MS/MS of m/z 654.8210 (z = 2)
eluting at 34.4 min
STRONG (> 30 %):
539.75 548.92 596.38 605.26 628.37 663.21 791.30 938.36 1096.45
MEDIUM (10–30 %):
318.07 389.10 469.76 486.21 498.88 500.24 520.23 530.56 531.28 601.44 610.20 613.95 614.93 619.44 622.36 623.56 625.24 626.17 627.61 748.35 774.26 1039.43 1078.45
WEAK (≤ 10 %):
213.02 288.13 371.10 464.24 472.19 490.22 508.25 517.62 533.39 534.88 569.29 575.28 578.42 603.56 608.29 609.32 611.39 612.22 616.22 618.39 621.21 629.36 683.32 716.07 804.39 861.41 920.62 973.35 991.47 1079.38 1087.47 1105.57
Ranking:
#1 VLGTFQNC[Carbamidomethyl]ANGK, probability 0.99
Mods: carbamidomethylation on C8 | Theoretical neutral mass: 1307.6292 Da | Precursor mass error: -1.4 ppm | Explained intensity: 65% | Bonds covered: 9 of 11 | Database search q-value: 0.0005 | Stretches of unproven order: N7-C8, G11-K12
Marked peaks:
213.02,b2
318.07,y3
371.10,b4
389.10,y4
469.76,y8^2
490.22,a5
500.24,b5-H2O
520.23,y9^2
531.28,y5-H2O
539.75,y10-H2O^2
548.92,y10^2
596.38,y11-H2O^2
605.26,y11^2
628.37,b6-H2O
663.21,y6
774.26,y7-NH3
791.30,y7
938.36,y8
973.35,b9-H2O
991.47,b9
1039.43,y9
1078.45,y10-H2O
1087.47,b10-H2O
1096.45,y10
1105.57,b10

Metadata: Cleaved with trypsin. MS2 resolution: low (0.5 m/z tolerance).